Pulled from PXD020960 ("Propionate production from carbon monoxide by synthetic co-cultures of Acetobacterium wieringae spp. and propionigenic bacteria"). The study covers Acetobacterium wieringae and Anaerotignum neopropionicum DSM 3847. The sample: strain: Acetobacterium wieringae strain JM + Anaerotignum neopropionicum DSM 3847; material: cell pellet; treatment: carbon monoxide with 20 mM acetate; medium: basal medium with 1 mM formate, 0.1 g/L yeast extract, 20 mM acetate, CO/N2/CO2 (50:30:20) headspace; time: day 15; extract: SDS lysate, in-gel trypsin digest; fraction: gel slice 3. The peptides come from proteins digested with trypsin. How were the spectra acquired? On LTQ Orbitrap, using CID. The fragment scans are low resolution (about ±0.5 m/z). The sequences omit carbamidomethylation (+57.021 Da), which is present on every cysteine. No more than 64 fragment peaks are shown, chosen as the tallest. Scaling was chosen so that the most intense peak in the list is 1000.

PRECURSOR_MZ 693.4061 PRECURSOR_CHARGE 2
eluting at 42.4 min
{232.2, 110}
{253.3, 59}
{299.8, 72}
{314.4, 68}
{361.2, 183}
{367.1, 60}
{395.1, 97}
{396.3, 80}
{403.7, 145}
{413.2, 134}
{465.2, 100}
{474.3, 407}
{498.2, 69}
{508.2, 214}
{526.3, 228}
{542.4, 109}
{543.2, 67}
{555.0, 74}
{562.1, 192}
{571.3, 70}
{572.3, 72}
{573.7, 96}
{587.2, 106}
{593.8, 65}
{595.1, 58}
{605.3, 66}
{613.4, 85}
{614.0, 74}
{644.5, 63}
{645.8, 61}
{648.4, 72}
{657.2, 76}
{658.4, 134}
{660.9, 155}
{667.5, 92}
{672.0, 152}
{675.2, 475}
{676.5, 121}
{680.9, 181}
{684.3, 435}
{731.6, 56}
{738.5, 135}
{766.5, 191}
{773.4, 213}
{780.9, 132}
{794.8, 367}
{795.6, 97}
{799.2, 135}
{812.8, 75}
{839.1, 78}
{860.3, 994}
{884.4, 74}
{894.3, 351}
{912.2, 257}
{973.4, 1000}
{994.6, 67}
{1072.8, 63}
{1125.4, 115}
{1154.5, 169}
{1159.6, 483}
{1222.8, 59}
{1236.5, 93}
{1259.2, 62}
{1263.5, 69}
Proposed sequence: ILSVISDAIIEGR, 0.99
Modified residues: none | Chemical formula: C61H108N16O20 | Calculated monoisotopic mass: 1384.7926 Da | Backbone bonds with an ion: 10 of 12 | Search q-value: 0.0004 | Protein match: Small ribosomal subunit protein uS2 (rpsB, A0A1F2PE05) | Protein positions: 213-225 | Protein's organism: Acetobacterium wieringae | Observed mass: 1384.798 Da
Annotated peaks: 232.2 -> y2 +GR, 361.2 -> y3 +E, 474.3 -> y4 +I, 587.2 -> y5 +I, 658.4 -> y6 +A, 773.4 -> y7 +D, 860.3 -> y8 +S, 973.4 -> y9 +I, 1159.6 -> y11 +SV, 314.4 -> b3 +ILS, 413.2 -> b4 +V, 526.3 -> b5 +I, 613.4 -> b6 +S, 799.2 -> b8 +DA, 1154.5 -> b11 +IIE, 395.1 -> b4-H2O, 508.2 -> b5-H2O, 498.2 -> a5, 884.4 -> a9, 684.3 -> precursor-H2O^2